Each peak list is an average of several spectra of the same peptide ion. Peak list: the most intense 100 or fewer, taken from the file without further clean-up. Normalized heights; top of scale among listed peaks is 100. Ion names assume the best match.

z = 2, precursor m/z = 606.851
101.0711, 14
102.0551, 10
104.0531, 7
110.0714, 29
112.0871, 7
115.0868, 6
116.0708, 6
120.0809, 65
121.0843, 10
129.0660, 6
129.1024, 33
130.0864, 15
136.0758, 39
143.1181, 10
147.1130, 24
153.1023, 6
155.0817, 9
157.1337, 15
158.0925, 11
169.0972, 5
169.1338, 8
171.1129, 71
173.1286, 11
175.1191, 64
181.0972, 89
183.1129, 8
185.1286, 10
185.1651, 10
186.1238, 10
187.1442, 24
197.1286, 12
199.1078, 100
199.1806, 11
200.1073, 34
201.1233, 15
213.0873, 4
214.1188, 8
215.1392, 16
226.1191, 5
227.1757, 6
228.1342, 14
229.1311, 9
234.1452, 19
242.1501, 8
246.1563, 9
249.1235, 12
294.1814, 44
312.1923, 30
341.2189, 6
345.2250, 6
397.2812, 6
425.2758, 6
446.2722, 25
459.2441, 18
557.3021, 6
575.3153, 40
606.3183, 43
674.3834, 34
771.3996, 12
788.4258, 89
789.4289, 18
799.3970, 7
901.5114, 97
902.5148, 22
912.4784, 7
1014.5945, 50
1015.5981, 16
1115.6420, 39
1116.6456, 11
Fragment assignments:
m/z 175.1191: y1
m/z 246.1563: y2
m/z 345.2250: y3
m/z 446.2722: y4
m/z 575.3153: y5
m/z 674.3834: y6
m/z 788.4258: y7
m/z 901.5114: y8
m/z 1014.5945: y9
m/z 1115.6420: y10
m/z 199.1078: b2
m/z 312.1923: b3
m/z 425.2758: b4
m/z 158.0925: y1-NH3
m/z 229.1311: y2-NH3
m/z 557.3021: y5-H2O
m/z 771.3996: y7-NH3
m/z 181.0972: b2-H2O
m/z 294.1814: b3-H2O
m/z 171.1129: a2
m/z 397.2812: a4
m/z 173.1286: TV-CO internal
m/z 183.1129: TV-H2O internal
m/z 186.1238: NV-CO internal
m/z 187.1442: TI-CO internal
m/z 197.1286: TI-H2O internal
m/z 199.1806: IL-CO internal
m/z 201.1233: TV internal
m/z 214.1188: NV internal
m/z 215.1392: TI internal
m/z 227.1757: IL internal
m/z 228.1342: LN internal
m/z 341.2189: ILN internal
m/z 102.0551: E immonium
m/z 112.0871: R-NH3 immonium
m/z 200.1073: b2 iso1
m/z 789.4289: y7 iso1
m/z 902.5148: y8 iso1
m/z 1015.5981: y9 iso1
m/z 1116.6456: y10 iso1
Call: PTILNVETVAR (99%)
Mods: none | Chemical formula: C53H93N15O17 | Monoisotopic mass: 1211.6874 Da | Intensity explained: 71% | Cleavages seen: 10 of 10 | Order not fixed by the main ion series: none

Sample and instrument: Organism(s): Escherichia coli. The technique used to fragment the peptides was HCD.